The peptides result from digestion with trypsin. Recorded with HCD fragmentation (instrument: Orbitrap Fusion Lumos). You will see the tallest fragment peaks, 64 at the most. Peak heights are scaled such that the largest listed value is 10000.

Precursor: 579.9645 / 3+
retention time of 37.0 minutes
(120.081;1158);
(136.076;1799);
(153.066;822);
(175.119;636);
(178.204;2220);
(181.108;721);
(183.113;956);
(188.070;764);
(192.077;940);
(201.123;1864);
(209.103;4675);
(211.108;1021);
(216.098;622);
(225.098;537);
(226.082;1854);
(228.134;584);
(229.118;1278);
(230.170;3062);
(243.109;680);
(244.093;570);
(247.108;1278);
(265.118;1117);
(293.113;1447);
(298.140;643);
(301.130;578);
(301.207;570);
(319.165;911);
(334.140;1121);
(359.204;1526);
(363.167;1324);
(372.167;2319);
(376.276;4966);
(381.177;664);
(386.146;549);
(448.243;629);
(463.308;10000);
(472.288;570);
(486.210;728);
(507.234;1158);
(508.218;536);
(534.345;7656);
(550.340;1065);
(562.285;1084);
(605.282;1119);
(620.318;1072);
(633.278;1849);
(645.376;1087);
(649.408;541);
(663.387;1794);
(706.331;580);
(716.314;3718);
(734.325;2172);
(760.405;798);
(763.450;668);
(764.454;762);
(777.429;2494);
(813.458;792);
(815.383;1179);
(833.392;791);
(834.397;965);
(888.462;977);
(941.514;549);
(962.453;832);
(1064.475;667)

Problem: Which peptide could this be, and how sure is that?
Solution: AHYGGFTVQNEASK[TMT6plex]
Posterior probability: 99%

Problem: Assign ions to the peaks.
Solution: 463.308 [y2] | 534.345 [y3] | 376.276 [y1] | 209.103 [b2] | 716.314 [b7-H2O] | 230.170 [intact tag] | 777.429 [y5] | 372.167 [b3] | 734.325 [b7] | 201.123 [TV internal] | 226.082 [NE-H2O internal] | 633.278 [b6] | 136.076 [Y immonium] | 663.387 [y4] | 363.167 [GGFT internal] | 815.383 [b8-H2O] | 120.081 [F immonium] | 605.282 [a6] | 645.376 [y4-H2O] | 888.462 [y6-NH3] | 183.113 [TV-H2O internal] | 760.405 [y5-NH3] | 833.392 [b8] | 486.210 [b5] | 181.108 [a2] | 243.109 [QN internal] | 216.098 [NE-CO internal] | 228.134 [VQ internal] | 706.331 [a7] | 301.130 [HY internal] | 244.093 [NE internal]

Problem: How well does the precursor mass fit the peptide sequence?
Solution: The theoretical m/z is 579.9634, which gives an error of +1.8 ppm.

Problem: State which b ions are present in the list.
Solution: b2, b3, b5, b6, b7 and b8.

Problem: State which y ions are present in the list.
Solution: y1, y2, y3, y4 and y5.